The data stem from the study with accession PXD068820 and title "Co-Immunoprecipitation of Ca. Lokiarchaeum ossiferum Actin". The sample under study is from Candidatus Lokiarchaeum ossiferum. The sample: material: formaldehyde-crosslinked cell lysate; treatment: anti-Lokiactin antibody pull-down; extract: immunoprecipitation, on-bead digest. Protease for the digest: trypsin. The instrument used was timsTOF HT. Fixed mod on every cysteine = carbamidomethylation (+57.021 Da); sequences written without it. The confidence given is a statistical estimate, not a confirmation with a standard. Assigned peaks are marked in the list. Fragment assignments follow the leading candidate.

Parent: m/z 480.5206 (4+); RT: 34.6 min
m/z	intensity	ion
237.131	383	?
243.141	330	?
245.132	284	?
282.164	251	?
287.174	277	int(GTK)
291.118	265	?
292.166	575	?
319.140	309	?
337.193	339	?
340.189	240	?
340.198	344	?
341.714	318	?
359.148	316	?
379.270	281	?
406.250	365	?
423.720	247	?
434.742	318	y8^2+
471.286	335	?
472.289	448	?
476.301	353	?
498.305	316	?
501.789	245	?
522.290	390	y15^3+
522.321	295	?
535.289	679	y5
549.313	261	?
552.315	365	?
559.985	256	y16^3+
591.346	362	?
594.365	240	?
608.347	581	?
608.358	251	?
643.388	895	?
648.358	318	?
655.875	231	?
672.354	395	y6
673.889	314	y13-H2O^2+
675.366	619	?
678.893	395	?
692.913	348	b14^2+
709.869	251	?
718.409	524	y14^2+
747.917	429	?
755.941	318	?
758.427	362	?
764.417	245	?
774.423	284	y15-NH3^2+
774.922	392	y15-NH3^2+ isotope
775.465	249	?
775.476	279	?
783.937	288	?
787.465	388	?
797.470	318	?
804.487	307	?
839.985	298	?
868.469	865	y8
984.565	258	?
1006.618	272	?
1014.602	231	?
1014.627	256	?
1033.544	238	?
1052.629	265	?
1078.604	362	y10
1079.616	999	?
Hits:
  AAVIEAGTKPLPVHGIM[Oxidation]AK (0.90)
Mods: oxidation on M17; Theoretical neutral mass: 1918.0710 Da; Matched intensity: 23%; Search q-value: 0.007; From protein: Dihydromethanophenazine:CoB--CoM heterodisulfide reductase subunit D (NEF87_004857, A0ABY6HYH4); Residues whose order the peaks leave open: A1-V3, A6-K9, P10-L11, P12-V13, G15-K19